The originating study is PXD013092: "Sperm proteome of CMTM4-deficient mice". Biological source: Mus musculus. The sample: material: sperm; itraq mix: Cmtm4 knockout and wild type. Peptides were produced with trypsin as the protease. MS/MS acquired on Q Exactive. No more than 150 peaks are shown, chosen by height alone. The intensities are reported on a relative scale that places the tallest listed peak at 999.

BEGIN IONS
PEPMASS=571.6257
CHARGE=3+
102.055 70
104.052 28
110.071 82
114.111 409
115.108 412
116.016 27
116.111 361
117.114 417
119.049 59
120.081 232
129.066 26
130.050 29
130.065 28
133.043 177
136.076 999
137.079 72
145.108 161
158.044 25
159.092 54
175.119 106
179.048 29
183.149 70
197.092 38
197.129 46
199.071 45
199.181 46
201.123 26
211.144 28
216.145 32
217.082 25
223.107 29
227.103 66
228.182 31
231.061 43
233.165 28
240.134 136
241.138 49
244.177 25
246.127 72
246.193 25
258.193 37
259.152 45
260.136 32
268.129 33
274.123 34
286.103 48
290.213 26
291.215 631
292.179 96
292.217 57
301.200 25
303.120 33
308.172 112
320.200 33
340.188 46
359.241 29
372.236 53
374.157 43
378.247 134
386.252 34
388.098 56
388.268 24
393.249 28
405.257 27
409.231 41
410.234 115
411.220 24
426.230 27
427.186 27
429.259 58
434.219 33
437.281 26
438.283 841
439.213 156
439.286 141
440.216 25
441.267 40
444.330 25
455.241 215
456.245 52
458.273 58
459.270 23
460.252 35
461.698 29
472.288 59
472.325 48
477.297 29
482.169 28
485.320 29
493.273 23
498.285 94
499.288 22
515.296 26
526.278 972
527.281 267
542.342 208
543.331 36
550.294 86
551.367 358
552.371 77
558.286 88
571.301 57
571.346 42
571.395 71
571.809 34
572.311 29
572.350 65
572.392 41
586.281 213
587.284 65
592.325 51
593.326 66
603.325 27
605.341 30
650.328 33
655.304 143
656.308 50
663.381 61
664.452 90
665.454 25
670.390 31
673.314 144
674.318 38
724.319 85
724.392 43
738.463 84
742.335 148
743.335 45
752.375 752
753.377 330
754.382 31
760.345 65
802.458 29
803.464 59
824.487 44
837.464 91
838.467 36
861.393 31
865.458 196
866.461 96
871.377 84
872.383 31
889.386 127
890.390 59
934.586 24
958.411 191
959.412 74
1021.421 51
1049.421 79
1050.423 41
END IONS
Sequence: (+144.10)-YMFSSEC(+57.02)LLFK(+144.10)
Confidence in the match: 0.99
PTMs: an iTRAQ 4-plex tag on the N-terminus, carbamidomethylation on C7 and an iTRAQ 4-plex tag on K11 | Molecular formula: C74[13C]6H121N15[15N]2O20S2 | Calculated mass: 1711.8557 Da | Mass error: -0.3 ppm | Explained intensity: 50% | Bonds covered: 10 of 10 | Residues whose order the peaks leave open: none
Assigned peaks:
- 102.055: imm. E
- 104.052: imm. M
- 114.111: reporter
- 115.108: reporter
- 116.111: reporter
- 117.114: reporter
- 120.081: imm. F
- 133.043: imm. C(cam)
- 136.076: imm. Y
- 137.079: imm. Y isotope
- 145.108: cleaved tag
- 199.071: int SE-H2O
- 217.082: int SE
- 246.127: int C(+57.02)L-CO
- 274.123: int C(+57.02)L
- 291.215: y1
- 292.217: y1 isotope
- 308.172: b1
- 411.220: a2
- 438.283: y2
- 439.213: b2
- 439.286: y2 isotope
- 440.216: b2 isotope
- 551.367: y3
- 552.371: y3 isotope
- 558.286: a3
- 586.281: b3
- 587.284: b3 isotope
- 655.304: b4-H2O
- 656.308: b4-H2O isotope
- 664.452: y4
- 665.454: y4 isotope
- 673.314: b4
- 674.318: b4 isotope
- 742.335: b5-H2O
- 743.335: b5-H2O isotope
- 760.345: b5
- 824.487: y5
- 861.393: a6
- 871.377: b6-H2O
- 872.383: b6-H2O isotope
- 889.386: b6
- 890.390: b6 isotope
- 1021.421: a7
- 1049.421: b7
- 1050.423: b7 isotope